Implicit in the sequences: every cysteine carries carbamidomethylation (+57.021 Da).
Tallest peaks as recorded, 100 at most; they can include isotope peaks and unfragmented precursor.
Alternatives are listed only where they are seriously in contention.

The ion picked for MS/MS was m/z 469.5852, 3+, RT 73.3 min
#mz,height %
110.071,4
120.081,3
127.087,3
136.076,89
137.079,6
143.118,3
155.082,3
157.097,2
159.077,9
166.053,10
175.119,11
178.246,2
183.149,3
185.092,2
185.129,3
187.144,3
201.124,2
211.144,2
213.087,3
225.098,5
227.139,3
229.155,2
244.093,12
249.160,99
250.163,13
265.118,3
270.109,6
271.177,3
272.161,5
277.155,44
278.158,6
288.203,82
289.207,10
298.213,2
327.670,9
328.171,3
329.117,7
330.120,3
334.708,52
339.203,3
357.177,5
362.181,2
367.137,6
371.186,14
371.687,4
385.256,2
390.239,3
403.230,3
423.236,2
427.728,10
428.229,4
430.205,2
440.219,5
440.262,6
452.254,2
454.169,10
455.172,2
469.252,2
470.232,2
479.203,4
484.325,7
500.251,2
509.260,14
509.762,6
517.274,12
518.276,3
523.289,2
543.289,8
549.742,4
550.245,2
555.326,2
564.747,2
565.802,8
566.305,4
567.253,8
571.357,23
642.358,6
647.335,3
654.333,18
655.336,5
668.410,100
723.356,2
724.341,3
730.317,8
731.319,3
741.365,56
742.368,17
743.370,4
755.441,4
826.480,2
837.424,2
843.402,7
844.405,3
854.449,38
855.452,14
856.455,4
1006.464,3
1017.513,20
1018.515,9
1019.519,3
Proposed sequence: IYLYLSHNDIR (0.99)
Theoretical neutral mass: 1405.7354 Da
Precursor error: -1.2 ppm
Intensity explained: 66%
Bonds covered: 10 of 10
Neutral mass: 1405.734 Da
Order taken from the database: none
Matched peaks:
110.071  immonium H
136.076  immonium Y
137.079  immonium Y+i
175.119  y1
201.124  internal LS
225.098  internal SH
249.160  a2
250.163  a2+i
271.177  y2-17
277.155  b2
278.158  b2+i
288.203  y2
289.207  y2+i
327.670  y5(2+)
328.171  y5(2+)+i
362.181  y6-18(2+)
367.137  internal HND
371.186  y6(2+)
371.687  y6(2+)+i
390.239  b3
403.230  y3
427.728  y7(2+)
428.229  y7(2+)+i
440.219  internal YLY
454.169  internal SHND
455.172  internal SHND+i
500.251  y4-17
509.260  y8(2+)
509.762  y8(2+)+i
517.274  y4
518.276  y4+i
565.802  y9(2+)
566.305  y9(2+)+i
647.335  y10(2+)
654.333  y5
655.336  y5+i
723.356  y6-18
724.341  y6-17
741.365  y6
742.368  y6+i
743.370  y6+2i
837.424  y7-17
854.449  y7
855.452  y7+i
856.455  y7+2i
1017.513  y8
1018.515  y8+i
1019.519  y8+2i

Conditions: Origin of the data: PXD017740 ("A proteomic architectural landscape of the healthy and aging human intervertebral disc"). This sample is of Homo sapiens origin. Pulverised disc tissue extracted with 4M GuHCl, ethanol precipitated, reduced/alkylated, trypsin/LysC digested, high-pH reversed-phase fractionated into 4 fractions; nanoLC C18 50 cm, Orbitrap Fusion Lumos, positive DDA, HCD, label-free MaxQuant LFQ. The sample: material: intervertebral disc; extract: 4M guanidine hydrochloride extract, tryptic peptides; fraction: high pH reversed-phase fraction 2. The proteins had been digested by trypsin. The spectra come from Orbitrap Fusion Lumos, and fragmentation was by HCD.